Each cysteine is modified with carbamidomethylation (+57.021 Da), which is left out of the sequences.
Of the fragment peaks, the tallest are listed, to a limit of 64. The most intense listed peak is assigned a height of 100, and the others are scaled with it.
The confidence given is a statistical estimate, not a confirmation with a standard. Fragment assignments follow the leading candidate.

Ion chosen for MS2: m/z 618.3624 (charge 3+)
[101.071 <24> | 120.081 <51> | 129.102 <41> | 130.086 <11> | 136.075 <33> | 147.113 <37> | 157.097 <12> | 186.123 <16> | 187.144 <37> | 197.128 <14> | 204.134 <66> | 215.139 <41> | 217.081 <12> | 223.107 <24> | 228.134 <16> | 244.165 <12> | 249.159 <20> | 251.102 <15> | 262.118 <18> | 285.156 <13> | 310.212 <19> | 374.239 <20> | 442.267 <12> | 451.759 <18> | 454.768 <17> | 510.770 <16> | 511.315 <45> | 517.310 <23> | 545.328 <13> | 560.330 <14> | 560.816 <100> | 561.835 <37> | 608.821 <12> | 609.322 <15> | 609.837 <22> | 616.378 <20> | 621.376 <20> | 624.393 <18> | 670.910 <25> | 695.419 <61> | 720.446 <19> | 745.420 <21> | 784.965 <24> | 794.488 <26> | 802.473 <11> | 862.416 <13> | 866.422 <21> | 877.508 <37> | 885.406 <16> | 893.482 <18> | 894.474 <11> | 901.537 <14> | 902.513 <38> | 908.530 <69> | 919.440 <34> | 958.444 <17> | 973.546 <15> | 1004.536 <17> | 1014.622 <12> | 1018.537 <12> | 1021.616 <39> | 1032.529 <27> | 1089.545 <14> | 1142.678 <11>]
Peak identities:
147.113 → y1+
545.328 → y5+
802.473 → y7+
901.537 → y8+
1014.622 → y9+
1142.678 → y10+
621.376 → y11++
670.910 → y12++
720.446 → y13++
784.965 → y14++
877.508 → y16++
157.097 → b2+
285.156 → b3+
130.086 → y1-NH3+
442.267 → y8-H2O++
129.102 → a2+
101.071 → immonium Q
Best candidate: VGQEVVVQIVKEPISTK
Probability correct: 99%
Modified residues: none | Mass error: -0.9 ppm | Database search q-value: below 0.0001 | Measured neutral mass: 1852.065 Da | Order not fixed by the main ion series: K11-E12, P13-T16
Probably co-isolated: LTINVAHLGLGK (2+), giving y2+ 204.134, b2+ 215.139, y4+ 374.239, y7+ 695.419, y8+ 794.488, y9+ 908.530, y10+ 1021.616

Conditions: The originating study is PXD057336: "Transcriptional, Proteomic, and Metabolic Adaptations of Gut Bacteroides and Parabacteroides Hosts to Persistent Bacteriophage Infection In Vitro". Proteolytic enzyme: trypsin. Acquired on Orbitrap Exploris 480 with HCD.